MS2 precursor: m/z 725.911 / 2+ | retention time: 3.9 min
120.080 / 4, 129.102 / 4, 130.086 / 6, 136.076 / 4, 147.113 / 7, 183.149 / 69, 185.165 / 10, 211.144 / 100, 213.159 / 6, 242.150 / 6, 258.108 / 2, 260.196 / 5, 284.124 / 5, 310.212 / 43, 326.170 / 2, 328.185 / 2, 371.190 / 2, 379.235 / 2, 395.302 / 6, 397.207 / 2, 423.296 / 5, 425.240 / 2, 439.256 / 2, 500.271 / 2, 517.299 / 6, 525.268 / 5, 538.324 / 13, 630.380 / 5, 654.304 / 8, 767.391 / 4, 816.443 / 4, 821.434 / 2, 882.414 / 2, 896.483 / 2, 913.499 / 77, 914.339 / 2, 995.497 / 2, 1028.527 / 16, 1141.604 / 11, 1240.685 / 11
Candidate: PLVLDPGEIQELK
Estimated probability: 0.99
Mods: none; Formula: C66H111N15O21; Backbone bonds with an ion: 9 of 12; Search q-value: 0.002; Order taken from the database: P1-L2, G7-E8, Q10-E11
Identified fragments:
120.080 / 4 <unassigned>, 129.102 / 4 <y1-H2O>, 130.086 / 6 <y1-NH3>, 136.076 / 4 <unassigned>, 147.113 / 7 <y1>, 183.149 / 69 <a2>, 185.165 / 10 <int LV-CO>, 211.144 / 100 <b2>, 213.159 / 6 <int LV>, 242.150 / 6 <int IQ>, 258.108 / 2 <int QE>, 260.196 / 5 <y2>, 284.124 / 5 <int PGE>, 310.212 / 43 <b3>, 326.170 / 2 <int LDP>, 328.185 / 2 <int VLD>, 371.190 / 2 <int EIQ>, 379.235 / 2 <unassigned>, 395.302 / 6 <a4>, 397.207 / 2 <int PGEI>, 423.296 / 5 <b4>, 425.240 / 2 <int VLDP>, 439.256 / 2 <unassigned>, 500.271 / 2 <y4-NH3>, 517.299 / 6 <y4>, 525.268 / 5 <int PGEIQ>, 538.324 / 13 <b5>, 630.380 / 5 <y5>, 654.304 / 8 <int PGEIQE>, 767.391 / 4 <unassigned>, 816.443 / 4 <y7>, 821.434 / 2 <b8>, 882.414 / 2 <unassigned>, 896.483 / 2 <y8-NH3>, 913.499 / 77 <y8>, 914.339 / 2 <unassigned>, 995.497 / 2 <unassigned>, 1028.527 / 16 <y9>, 1141.604 / 11 <y10>, 1240.685 / 11 <y11>

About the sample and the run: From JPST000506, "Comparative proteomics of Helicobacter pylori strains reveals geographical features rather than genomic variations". Experimental condition: organism: Helicobacter pylori. The protease here was trypsin.